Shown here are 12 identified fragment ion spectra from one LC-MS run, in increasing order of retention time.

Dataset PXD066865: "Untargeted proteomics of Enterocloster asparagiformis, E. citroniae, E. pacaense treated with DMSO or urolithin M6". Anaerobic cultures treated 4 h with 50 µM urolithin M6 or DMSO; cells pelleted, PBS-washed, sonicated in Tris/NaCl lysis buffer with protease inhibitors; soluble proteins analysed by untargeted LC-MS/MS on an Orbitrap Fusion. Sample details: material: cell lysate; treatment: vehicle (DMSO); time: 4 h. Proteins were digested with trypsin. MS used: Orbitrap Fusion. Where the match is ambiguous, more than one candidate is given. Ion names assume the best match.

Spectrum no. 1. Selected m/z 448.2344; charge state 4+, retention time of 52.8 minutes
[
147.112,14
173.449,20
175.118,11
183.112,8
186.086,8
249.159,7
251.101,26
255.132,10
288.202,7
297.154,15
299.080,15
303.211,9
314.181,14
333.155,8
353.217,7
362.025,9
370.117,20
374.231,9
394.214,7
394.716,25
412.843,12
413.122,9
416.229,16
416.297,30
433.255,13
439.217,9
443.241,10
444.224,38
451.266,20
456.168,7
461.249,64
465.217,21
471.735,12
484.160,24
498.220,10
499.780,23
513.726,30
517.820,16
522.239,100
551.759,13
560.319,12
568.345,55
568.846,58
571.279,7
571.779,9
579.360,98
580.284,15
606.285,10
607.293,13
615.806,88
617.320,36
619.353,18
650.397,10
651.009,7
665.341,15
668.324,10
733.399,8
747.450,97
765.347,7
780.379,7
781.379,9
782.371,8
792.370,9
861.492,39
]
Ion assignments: 147.11 is y1, 303.21 is y2, 416.30 is y3, 579.36 is y4, 650.40 is y5, 747.45 is y6, 374.23 is y6++, 861.49 is y7, 499.78 is y8++, 580.28 is y9++, 615.81 is y10++, 665.34 is y11++, 314.18 is b3, 461.25 is b4, 560.32 is b5, 792.37 is b7, 465.22 is b8++, 522.24 is b9++, 606.29 is b11++, 607.29 is y10-NH3++, 183.11 is b2-NH3, 297.15 is b3-NH3, 443.24 is b4-H2O, 444.22 is b4-NH3, 513.73 is b9-NH3++, 433.26 is a4, 186.09 is int. AN, 299.08 is int. C[+58.0055]H, 333.16 is int. ANF, 370.12 is int. AC[+58.0055]H, 413.12 is int. C[+58.0055]HN, 484.16 is int. AC[+58.0055]HN
Proposed sequence: KANFVAC[+58.0055]HNPAYIRK (confidence 90%)
Source protein: Pyruvate synthase (nifJ, C0D1Y1)

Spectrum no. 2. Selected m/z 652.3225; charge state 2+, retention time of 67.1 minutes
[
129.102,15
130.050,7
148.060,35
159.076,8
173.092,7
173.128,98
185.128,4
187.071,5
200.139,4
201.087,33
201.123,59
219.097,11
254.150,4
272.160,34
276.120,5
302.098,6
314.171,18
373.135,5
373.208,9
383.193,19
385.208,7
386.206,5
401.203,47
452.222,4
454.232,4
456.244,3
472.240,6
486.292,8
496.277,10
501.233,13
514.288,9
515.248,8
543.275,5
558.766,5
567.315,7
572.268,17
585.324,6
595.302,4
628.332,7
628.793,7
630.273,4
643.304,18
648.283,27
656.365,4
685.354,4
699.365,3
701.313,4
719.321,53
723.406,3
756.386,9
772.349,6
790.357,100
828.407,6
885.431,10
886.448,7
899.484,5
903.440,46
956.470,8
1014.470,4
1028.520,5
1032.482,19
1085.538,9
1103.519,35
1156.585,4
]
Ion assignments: 148.06 is y1, 219.10 is y2, 276.12 is y3, 648.28 is y6, 719.32 is y7, 790.36 is y8, 903.44 is y9, 452.22 is y9++, 1032.48 is y10, 1103.52 is y11, 201.12 is b2, 272.16 is b3, 401.20 is b4, 514.29 is b5, 585.32 is b6, 656.37 is b7, 899.48 is b9, 1028.52 is b10, 1085.54 is b11, 543.28 is b11++, 1156.59 is b12, 130.05 is y1-H2O, 201.09 is y2-H2O, 630.27 is y6-H2O, 701.31 is y7-H2O, 772.35 is y8-H2O, 885.43 is y9-H2O, 1014.47 is y10-H2O, 254.15 is b3-H2O, 383.19 is b4-H2O, 496.28 is b5-H2O, 567.32 is b6-H2O, 173.13 is a2, 373.21 is a4, 486.29 is a5, 159.08 is int. EG-CO, 185.13 is int. IA, 187.07 is int. EG, 200.14 is int. AK, 302.10 is int. DEG, 314.17 is int. IAE, 373.14 is int. DEGA, 385.21 is int. AEIA, 386.21 is int. AAKD
Proposed sequence: SIAEIAAKDEGAE (confidence 99%)
Modified residues: none
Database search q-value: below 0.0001
Source protein: Peptidase (ABID13_004744, A0A3E2VE98)
Stretches of unproven order: S1-I2, K8-D9

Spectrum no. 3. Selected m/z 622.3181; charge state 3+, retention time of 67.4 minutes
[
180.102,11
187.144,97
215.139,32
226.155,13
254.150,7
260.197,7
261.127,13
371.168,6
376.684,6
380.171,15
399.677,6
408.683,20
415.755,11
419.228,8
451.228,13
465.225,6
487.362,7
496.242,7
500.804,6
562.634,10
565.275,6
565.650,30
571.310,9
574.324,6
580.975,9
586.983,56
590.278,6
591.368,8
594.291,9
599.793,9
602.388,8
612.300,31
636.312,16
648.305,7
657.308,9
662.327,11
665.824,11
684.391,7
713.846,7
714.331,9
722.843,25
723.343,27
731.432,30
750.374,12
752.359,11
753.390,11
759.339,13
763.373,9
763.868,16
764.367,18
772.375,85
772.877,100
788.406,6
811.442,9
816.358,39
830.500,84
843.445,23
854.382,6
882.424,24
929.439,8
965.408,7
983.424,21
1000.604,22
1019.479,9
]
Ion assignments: 260.20 is y2, 487.36 is y4, 602.39 is y5, 731.43 is y6, 830.50 is y7, 415.76 is y7++, 1000.60 is y9, 500.80 is y9++, 574.32 is y10++
Proposed sequence: MAVEETGM[+15.9949]GIVEDKVIK (confidence 85%)
Modified residues: oxidation on M8
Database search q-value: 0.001
Source protein: Aldehyde-alcohol dehydrogenase (adhE, A0ABV1D561)
Stretches of unproven order: M1-G7, G9-I10, K14-V15, I16-K17

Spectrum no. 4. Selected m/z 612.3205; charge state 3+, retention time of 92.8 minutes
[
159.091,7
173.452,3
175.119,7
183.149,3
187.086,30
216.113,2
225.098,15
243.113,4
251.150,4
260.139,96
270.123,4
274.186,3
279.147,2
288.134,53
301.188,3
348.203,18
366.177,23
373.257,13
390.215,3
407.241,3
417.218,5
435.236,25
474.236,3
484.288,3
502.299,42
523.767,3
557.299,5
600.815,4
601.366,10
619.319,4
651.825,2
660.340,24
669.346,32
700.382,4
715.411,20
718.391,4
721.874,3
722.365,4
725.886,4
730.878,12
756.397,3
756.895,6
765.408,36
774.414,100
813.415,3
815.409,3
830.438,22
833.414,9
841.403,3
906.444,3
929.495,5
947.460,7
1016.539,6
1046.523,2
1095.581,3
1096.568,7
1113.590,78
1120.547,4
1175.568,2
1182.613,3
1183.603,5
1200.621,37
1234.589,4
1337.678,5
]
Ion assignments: 175.12 is y1, 274.19 is y2, 373.26 is y3, 502.30 is y4, 601.37 is y5, 301.19 is y5++, 715.41 is y6, 830.44 is y7, 1016.54 is y9, 1113.59 is y10, 557.30 is y10++, 1200.62 is y11, 600.82 is y11++, 1337.68 is y12, 669.35 is y12++, 725.89 is y13++, 774.41 is y14++, 288.13 is b2, 722.37 is b6, 906.44 is b8, 1120.55 is b10, 1234.59 is b11, 484.29 is y4-H2O, 813.42 is y7-NH3, 1095.58 is y10-H2O, 1096.57 is y10-NH3, 1182.61 is y11-H2O, 1183.60 is y11-NH3, 660.34 is y12-H2O++, 765.41 is y14-H2O++, 270.12 is b2-H2O, 260.14 is a2, 225.10 is int. HS, 251.15 is int. LH, 348.20 is int. PLH, 435.24 is int. PLHS, 619.32 is int. PLHSPS, 159.09 is imm W
Proposed sequence: TWPLHSPSVDNVEVVR (confidence 99%)
Modified residues: none
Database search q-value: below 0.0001
Stretches of unproven order: T1-W2

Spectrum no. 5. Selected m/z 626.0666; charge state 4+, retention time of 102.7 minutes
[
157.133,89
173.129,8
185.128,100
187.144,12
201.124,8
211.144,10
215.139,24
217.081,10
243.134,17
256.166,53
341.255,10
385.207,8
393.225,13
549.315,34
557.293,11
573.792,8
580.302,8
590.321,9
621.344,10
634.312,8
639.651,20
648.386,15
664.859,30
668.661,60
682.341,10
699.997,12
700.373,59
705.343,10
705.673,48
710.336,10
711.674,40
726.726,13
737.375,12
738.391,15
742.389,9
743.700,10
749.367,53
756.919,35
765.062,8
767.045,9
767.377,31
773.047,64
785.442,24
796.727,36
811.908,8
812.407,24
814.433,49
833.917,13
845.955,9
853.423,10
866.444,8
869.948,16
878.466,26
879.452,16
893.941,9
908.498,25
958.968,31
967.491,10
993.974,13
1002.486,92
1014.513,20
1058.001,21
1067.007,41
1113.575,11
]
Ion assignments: 549.32 is y4, 648.39 is y5, 785.44 is y6, 393.23 is y6++, 1014.51 is y8, 1113.58 is y9, 557.29 is y9++, 621.34 is y10++, 664.86 is y11++, 700.37 is y12++, 756.92 is y13++, 814.43 is y14++, 878.47 is y15++, 958.97 is y16++, 639.65 is y16+++, 1002.49 is y17++, 668.66 is y17+++, 1067.01 is y18++, 711.67 is y18+++, 749.37 is y19+++, 773.05 is y20+++, 796.73 is y21+++, 185.13 is b2, 256.17 is b3, 869.95 is y15-NH3++, 993.97 is y17-NH3++, 1058.00 is y18-H2O++, 157.13 is a2, 215.14 is int. LE-CO, 217.08 is int. ES, 243.13 is int. LE, 385.21 is int. AALE
Proposed sequence: IAALESC[+58.0055]QDLASKVNDHVVQFR (confidence 90%)
Source protein: ribose-phosphate diphosphokinase (WMQ36_28245, A0ABV1DES3)

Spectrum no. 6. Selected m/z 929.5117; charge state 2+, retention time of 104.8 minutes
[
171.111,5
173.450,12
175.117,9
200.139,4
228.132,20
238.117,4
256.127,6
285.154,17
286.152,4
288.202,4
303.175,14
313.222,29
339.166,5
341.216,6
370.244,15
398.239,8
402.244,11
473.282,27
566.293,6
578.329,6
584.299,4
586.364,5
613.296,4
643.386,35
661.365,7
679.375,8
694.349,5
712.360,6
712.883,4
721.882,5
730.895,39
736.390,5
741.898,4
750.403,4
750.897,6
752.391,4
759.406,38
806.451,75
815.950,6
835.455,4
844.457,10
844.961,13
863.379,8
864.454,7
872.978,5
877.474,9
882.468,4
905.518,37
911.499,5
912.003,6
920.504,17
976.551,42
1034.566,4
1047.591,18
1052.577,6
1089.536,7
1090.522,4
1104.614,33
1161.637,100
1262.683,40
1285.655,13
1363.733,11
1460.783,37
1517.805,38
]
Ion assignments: 175.12 is y1, 303.18 is y2, 402.24 is y3, 473.28 is y4, 586.36 is y5, 643.39 is y6, 806.45 is y7, 905.52 is y8, 976.55 is y9, 1047.59 is y10, 1104.61 is y11, 1161.64 is y12, 1262.68 is y13, 1363.73 is y14, 1460.78 is y15, 730.90 is y15++, 1517.81 is y16, 759.41 is y16++, 815.95 is y17++, 844.46 is y18++, 872.98 is y19++, 171.11 is b2, 228.13 is b3, 341.22 is b4, 398.24 is b5, 882.47 is b11, 1052.58 is b13, 286.15 is y2-NH3, 721.88 is y15-H2O++, 750.40 is y16-H2O++, 750.90 is y16-NH3++, 835.46 is y18-H2O++, 578.33 is b7-H2O, 679.38 is b8-H2O, 736.39 is b9-H2O, 864.45 is b11-H2O, 1034.57 is b13-H2O, 200.14 is a3, 313.22 is a4, 370.24 is a5, 920.50 is prec-H2O++, 238.12 is int. GPT-H2O, 256.13 is int. GPT, 285.15 is int. GGIG, 844.96 is y18++ M+1
Proposed sequence: IGGIGPTTGGAAVYGLAVQR (confidence 99%)
Modified residues: none
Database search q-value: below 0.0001
Source protein: ABC transporter substrate-binding protein (ABID13_001544, A0A3E2VFW0)
Stretches of unproven order: none

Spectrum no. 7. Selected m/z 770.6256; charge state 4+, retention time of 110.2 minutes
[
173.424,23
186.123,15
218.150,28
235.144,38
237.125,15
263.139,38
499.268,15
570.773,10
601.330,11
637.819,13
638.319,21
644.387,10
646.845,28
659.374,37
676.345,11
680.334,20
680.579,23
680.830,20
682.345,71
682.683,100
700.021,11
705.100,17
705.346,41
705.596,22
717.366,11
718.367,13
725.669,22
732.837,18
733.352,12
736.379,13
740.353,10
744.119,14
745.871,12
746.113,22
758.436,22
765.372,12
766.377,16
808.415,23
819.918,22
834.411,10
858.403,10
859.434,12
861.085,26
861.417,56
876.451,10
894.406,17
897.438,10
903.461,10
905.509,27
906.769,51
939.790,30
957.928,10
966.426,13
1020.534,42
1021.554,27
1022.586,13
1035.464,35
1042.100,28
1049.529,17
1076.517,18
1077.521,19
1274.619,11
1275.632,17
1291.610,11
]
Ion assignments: 218.15 is y2, 659.37 is y6, 758.44 is y7, 905.51 is y8, 1020.53 is y9, 646.85 is y12++, 808.42 is y15++, 682.35 is y19+++, 861.09 is y23+++, 906.77 is y24+++, 939.79 is y25+++, 263.14 is b2, 499.27 is b4, 1035.46 is b8, 732.84 is b12++, 894.41 is b15++, 966.43 is b17++, 725.67 is b19+++, 957.93 is b17-NH3++, 235.14 is a2, 766.38 is prec-NH3++++, 186.12 is int. GK, 682.68 is y19+++ M+1, 861.42 is y23+++ M+1
Proposed sequence: VYVHC[+58.0055]FLDGRDTPPESGKDFVAQLEAK (confidence 90%)
Source protein: 2,3-bisphosphoglycerate-independent phosphoglycerate mutase (gpmI, C0CYP2)

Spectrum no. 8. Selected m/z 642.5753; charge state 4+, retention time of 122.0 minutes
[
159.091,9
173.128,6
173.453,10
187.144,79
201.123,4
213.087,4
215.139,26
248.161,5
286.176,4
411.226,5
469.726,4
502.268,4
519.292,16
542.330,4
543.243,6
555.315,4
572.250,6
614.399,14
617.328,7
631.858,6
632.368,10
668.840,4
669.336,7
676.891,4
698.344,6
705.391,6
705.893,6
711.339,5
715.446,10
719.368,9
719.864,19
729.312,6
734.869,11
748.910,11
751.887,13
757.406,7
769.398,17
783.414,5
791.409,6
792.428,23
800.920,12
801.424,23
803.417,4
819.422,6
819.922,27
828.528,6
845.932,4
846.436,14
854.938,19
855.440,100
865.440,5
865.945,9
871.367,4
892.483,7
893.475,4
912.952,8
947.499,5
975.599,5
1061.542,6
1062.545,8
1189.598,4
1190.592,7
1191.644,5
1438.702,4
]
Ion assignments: 614.40 is y5, 715.45 is y6, 828.53 is y7, 975.60 is y8, 631.86 is y11++, 705.39 is y12++, 748.91 is y13++, 792.43 is y14++, 892.48 is y16++, 572.25 is b5, 871.37 is b8, 783.41 is y14-H2O++, 705.89 is y12++ M+1
Proposed sequence: AKC[+58.0055]PNPDSISSFADTFLTPTLRK (confidence 90%)
Source protein: L-2-amino-thiazoline-4-carboxylic acid hydrolase (WMQ36_16800, A0ABV1DA39)
Probable co-eluting peptide: TLATVTFQNFFNKYTK [z=3] - 215.14 is b2, 248.16 is y2, 286.18 is b3, 411.23 is y3, 947.50 is y7, 1061.54 is y8, 1189.60 is y9

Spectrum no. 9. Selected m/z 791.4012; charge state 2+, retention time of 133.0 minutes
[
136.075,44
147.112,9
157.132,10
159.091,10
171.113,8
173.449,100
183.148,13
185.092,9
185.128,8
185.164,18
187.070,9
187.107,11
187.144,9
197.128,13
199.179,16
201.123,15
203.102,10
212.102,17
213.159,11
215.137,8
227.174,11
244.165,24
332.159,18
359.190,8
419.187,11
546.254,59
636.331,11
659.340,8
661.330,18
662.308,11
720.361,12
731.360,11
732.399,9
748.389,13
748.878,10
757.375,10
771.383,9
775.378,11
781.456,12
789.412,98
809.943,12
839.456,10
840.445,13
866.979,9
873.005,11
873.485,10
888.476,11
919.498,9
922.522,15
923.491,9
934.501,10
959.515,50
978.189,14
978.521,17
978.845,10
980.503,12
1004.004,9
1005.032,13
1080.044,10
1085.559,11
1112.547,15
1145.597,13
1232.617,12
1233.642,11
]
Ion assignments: 147.11 is y1, 244.17 is y2, 359.19 is y3, 789.41 is y7, 959.52 is y9, 1145.60 is y10, 1232.62 is y11, 203.10 is b2, 185.09 is b2-H2O, 332.16 is b3-H2O, 419.19 is b4-H2O, 775.38 is b7-H2O, 546.25 is int. PVSFD, 159.09 is imm W
Proposed sequence: TTFSWGIPVSFDPK (confidence 99%)
Modified residues: none
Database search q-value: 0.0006
Source protein: Methionine--tRNA ligase (metG, A0ABV2FWE5)
Stretches of unproven order: G6-I7, P8-F11

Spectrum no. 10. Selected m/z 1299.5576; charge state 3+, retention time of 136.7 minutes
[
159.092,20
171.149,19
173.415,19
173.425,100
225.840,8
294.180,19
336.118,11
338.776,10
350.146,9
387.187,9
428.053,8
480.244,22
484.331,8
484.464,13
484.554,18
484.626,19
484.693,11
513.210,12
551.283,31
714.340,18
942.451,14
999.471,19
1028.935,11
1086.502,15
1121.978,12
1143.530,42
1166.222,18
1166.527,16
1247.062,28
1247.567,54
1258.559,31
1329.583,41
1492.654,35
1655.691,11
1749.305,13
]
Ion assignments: 294.18 is y2, 480.24 is y4, 551.28 is y5, 714.34 is y6, 942.45 is y8, 999.47 is y9, 1086.50 is y10, 1143.53 is y11, 1258.56 is y12, 1329.58 is y13, 1492.65 is y14, 1655.69 is y15, 171.15 is a2, 350.15 is int. WY, 387.19 is int. VSAE, 513.21 is int. WYY, 159.09 is imm W
Proposed sequence: VVSAEYLNDEKFDDDEDAWYYADGSGDLYAGEFK (confidence 90%)
Modified residues: none
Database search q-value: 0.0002
Source protein: Glucan-binding YG repeat protein (ABID13_002364, A0ABV2FXG7)
Stretches of unproven order: V1-W19, D27-L28, G31-E32, F33-K34

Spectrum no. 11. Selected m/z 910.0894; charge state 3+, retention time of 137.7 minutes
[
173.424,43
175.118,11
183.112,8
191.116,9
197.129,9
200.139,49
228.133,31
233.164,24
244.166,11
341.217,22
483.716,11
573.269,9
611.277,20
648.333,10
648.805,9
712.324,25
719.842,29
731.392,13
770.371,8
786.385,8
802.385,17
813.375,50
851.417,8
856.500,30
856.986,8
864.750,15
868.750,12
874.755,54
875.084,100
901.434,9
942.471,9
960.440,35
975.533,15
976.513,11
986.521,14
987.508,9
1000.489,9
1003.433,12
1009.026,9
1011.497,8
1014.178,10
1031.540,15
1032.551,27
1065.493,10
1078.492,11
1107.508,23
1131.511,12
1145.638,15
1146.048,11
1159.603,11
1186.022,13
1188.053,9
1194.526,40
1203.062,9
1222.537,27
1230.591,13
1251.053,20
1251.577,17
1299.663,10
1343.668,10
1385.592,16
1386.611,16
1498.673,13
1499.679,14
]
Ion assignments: 175.12 is y1, 611.28 is y5, 712.32 is y6, 813.38 is y7, 960.44 is y8, 1107.51 is y9, 1222.54 is y10, 1385.59 is y11, 1498.67 is y12, 1078.49 is y18++, 1194.53 is y20++, 1251.05 is y21++, 228.13 is b2, 341.22 is b3, 573.27 is b5, 1003.43 is b9, 1131.51 is b10, 1230.59 is b11, 1343.67 is b12, 1186.02 is y20-NH3++, 802.39 is b14-H2O++, 200.14 is a2, 1499.68 is y12 M+1
Proposed sequence: NLIC[+58.0055]ASNDNKVLYDFFTTGTYDR (confidence 90%)

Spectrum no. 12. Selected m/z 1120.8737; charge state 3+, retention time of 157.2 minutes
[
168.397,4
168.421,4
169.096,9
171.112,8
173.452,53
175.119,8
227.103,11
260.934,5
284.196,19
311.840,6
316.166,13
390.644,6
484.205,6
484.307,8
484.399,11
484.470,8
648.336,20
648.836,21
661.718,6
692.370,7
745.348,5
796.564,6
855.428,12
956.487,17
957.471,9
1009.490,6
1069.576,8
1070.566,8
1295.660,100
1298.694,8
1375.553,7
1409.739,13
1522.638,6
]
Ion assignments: 175.12 is y1, 692.37 is y5, 855.43 is y6, 956.49 is y7, 1069.58 is y8, 1295.66 is y10, 648.34 is y10++, 171.11 is b2, 284.20 is b3, 169.10 is int. PA, 227.10 is int. PE, 316.17 is int. PAF, 648.84 is y10++ M+1
Proposed sequence: AVLFPDNSYANESGGDPAFIPELTYEQFIR (confidence 90%)
Modified residues: none
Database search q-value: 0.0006
Source protein: Peptidase M16 inactive domain protein (CLOSTASPAR_01547, C0CX26)
Stretches of unproven order: A1-V2, F4-I20, P21-E22, E26-I29